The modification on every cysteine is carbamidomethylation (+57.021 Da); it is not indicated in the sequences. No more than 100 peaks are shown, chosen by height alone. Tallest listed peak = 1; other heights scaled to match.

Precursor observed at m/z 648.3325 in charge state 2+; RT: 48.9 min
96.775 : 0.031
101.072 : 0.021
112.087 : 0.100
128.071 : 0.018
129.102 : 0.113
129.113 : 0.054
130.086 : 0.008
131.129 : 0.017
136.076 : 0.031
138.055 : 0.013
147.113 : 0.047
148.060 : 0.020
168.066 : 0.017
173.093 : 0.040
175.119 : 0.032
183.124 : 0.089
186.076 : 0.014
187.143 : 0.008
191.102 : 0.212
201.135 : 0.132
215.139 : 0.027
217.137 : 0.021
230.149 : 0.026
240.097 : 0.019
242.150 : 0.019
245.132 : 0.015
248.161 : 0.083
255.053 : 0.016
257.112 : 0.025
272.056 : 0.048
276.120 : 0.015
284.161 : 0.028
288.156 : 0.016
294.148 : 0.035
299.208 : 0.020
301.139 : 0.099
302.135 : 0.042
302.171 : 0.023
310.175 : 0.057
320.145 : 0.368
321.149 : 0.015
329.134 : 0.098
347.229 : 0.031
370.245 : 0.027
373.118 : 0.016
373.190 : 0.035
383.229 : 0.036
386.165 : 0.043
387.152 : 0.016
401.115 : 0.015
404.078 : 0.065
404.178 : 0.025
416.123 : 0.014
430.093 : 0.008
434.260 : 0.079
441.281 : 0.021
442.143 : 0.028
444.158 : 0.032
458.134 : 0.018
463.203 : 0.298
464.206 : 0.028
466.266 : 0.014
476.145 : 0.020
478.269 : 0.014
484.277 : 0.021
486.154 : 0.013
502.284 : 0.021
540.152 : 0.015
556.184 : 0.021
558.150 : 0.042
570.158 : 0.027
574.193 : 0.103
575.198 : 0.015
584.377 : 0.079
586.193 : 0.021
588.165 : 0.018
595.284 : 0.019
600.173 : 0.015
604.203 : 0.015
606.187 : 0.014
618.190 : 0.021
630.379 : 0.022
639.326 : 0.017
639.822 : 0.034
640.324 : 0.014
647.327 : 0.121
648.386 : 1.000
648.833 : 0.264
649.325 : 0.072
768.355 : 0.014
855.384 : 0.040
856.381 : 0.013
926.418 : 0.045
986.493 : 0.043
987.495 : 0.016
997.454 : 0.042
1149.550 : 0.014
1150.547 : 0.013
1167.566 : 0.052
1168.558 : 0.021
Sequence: KGLAASSQNEYK
Confidence in the match: highly likely, 90%
Mods: none
Mass error: -1.0 ppm
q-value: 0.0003
Measured neutral mass: 1294.650 Da
Order not fixed by the main ion series: G2-L3, S7-E10
Peaks accounted for: y1 = 147.113 | y2 = 310.175 | y6 = 768.355 | y7 = 855.384 | y8 = 926.418 | y9 = 997.454 | y11 = 1167.566 | b3 = 299.208 | b4 = 370.245 | b5 = 441.281 | b10 = 986.493 | b11 = 1149.550 | y1-18 = 129.102 | y1-17 = 130.086 | precursor-18^2 = 639.326 | precursor-17^2 = 639.822 | Imm-Q = 101.072 | Imm-Y = 136.076 | precursor-17^2 isotope = 640.324 | y7 isotope = 856.381 | b10 isotope = 987.495 | b11 isotope = 1150.547

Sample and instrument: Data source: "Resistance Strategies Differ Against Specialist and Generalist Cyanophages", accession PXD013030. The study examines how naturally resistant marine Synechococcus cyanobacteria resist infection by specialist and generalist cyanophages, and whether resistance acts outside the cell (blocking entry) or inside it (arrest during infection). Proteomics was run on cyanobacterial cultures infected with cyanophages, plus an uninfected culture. Experimental condition: organism: Synechococcus; treatment: cyanophage infection. The digestion used trypsin. Mass spectrometer: Q Exactive. Fragmentation method: HCD.